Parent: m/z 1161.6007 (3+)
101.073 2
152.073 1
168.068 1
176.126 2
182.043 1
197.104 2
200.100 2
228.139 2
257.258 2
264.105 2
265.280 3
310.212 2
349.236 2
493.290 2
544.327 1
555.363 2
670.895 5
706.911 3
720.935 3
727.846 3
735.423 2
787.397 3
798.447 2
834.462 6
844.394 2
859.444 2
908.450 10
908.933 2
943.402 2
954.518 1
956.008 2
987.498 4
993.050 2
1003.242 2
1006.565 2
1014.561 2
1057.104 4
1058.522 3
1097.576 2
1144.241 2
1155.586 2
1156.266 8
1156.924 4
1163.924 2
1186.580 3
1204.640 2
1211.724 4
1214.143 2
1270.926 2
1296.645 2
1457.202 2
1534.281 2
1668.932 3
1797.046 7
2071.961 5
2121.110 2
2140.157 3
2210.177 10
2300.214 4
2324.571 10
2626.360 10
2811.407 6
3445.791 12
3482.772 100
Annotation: {"b6++": 493.290, "y4": 544.327, "b2": 555.363, "b9++": 670.895, "y13-H2O++": 727.846, "y6": 787.397, "b13++": 834.462, "y15++": 844.394, "y16++": 908.450, "y8": 987.498, "y9": 1058.522, "precursor-H2O+++": 1155.586, "y10": 1186.580, "b20-NH3++": 1204.640, "b8": 1211.724, "b26++": 1534.281, "y19": 2071.961, "b17-H2O": 2121.110, "b18": 2210.177, "b24": 2811.407, "precursor": 3482.772}
Assignment: [TMTpro]-IHSIETLLEAGQAQNTQASQAEADQQQIR
Match confidence: 0.99
Lower-ranked matches: none in contention
Error: +2.3 ppm
Intensity explained: 57%
Backbone bonds with an ion: 15 of 28

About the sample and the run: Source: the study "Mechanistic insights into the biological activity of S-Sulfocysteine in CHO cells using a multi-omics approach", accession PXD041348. Taxon: Cricetulus griseus. Sample conditions: run type: fraction series; strain: CHO-K1 GS; material: cells; extract: tryptic peptides, high pH reversed-phase fraction; fraction: fraction 3. The protease here was trypsin. Recorded on timsTOF Pro.